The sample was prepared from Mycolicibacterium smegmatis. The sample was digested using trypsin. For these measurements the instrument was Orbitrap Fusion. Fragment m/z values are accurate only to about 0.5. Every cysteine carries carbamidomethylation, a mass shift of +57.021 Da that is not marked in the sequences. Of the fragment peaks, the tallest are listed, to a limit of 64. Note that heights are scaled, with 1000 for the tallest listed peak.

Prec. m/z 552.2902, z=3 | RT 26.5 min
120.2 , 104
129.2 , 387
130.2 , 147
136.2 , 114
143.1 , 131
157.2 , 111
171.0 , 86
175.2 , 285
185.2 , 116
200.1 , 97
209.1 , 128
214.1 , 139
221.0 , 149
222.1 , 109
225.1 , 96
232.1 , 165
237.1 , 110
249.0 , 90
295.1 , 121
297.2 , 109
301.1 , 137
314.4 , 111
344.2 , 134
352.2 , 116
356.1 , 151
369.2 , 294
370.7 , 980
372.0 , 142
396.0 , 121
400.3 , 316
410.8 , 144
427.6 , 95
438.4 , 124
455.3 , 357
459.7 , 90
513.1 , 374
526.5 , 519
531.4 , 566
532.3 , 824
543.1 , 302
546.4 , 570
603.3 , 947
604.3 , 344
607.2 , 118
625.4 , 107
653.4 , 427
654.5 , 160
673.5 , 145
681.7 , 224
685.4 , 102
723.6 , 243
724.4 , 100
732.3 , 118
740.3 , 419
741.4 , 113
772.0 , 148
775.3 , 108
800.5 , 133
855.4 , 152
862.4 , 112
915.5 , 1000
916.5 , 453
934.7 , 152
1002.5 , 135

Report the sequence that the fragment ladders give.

The precursor sits at m/z 552.2902 with charge 3+, so the neutral mass is 1653.849 Da.

y fragments, read from the C-terminus, starting with one water and one proton (19.018):
y1 175.2: +156.2 = R
y2 232.1: +56.9 = G
y3 369.2: +137.1 = H
y4 532.3: +163.1 = Y
y5 603.3: +71.0 = A
y6 740.3: +137.0 = H
y7 855.4: +115.1 = D
y8 1002.5: +147.1 = F
Final y -> MH+: 652.4 = an open gap

b series read N-terminus first; origin at a proton (1.007):
b? 356.1: +355.1 = an open gap
b? 455.3: +99.2 = V
b? 653.4: +198.1 = a gap, perhaps P + T, or V + V
b? 800.5: +147.1 = F
b? 915.5: +115.0 = D

Result: (355.1 Da)V(198.1 Da)FDHAYHGR, incomplete where a mass is shown.

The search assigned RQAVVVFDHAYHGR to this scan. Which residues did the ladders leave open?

The gap of 355.1 is RQA, calculated 355.197.
The gap of 198.1 is VV, calculated 198.137.
Whole peptide: calculated 1653.849 Da, measured 1653.849.

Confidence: high, 99%
Identified fragments: 120.2 [imm. F], 129.2 [a1], 136.2 [imm. Y], 143.1 [b2 2+], 157.2 [y1-H2O], 175.2 [y1], 185.2 [y3 2+], 232.1 [y2], 352.2 [y3-NH3], 356.1 [b3], 369.2 [y3], 370.7 [y6 2+], 455.3 [b4], 532.3 [y4], 546.4 [p-H2O 3+], 603.3 [y5], 604.3 [y5 iso1], 625.4 [a6], 653.4 [b6], 654.5 [b6 iso1], 740.3 [y6], 741.4 [y6 iso1], 800.5 [b7], 855.4 [y7], 915.5 [b8], 916.5 [b8 iso1], 1002.5 [y8]